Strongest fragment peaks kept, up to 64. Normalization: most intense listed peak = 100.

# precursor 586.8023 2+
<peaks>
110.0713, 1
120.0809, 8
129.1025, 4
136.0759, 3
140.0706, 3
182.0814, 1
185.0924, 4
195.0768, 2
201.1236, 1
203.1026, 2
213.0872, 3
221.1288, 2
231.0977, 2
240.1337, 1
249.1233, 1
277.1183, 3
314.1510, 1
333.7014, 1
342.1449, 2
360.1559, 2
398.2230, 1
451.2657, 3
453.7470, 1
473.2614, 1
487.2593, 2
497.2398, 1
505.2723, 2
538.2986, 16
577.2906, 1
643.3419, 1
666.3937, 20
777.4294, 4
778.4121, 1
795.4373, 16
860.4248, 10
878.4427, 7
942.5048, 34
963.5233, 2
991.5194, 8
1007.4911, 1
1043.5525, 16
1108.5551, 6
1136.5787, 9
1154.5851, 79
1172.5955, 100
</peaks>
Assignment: ETFEKSRLY - 0.99
Modified residues: none; Elemental formula: C53H81N13O17; Calculated monoisotopic mass: 1171.5873 Da; Mass error: +2.3 ppm; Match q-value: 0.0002
Assigned peaks: {"imm F": 120.0809, "imm Y": 136.0759, "y1": 182.0814, "a2": 203.1026, "b2-H2O": 213.0872, "internal-TF-CO": 221.1288, "b2": 231.0977, "internal-TF": 249.1233, "internal-FE": 277.1183, "y5^2+": 333.7014, "b3-H2O": 360.1559, "y6^2+": 398.2230, "y3": 451.2657, "b8-H2O^2+": 487.2593, "y4": 538.2986, "y5": 666.3937, "y6-H2O": 777.4294, "y6-NH3": 778.4121, "y6": 795.4373, "b7-H2O": 860.4248, "b7": 878.4427, "y7": 942.5048, "a8": 963.5233, "b8": 991.5194, "y8": 1043.5525, "precursor": 1172.5955}

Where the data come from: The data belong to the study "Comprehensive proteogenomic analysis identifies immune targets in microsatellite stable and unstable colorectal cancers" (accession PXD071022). The sample derives from Homo sapiens. Recorded for this sample: material: primary tumor tissue (colon); clinical group: colorectal adenocarcinoma; extract: HLA class I peptides (W6/32 immunoprecipitation). Measurement was carried out with no protease digestion. Spectra from Orbitrap Ascend.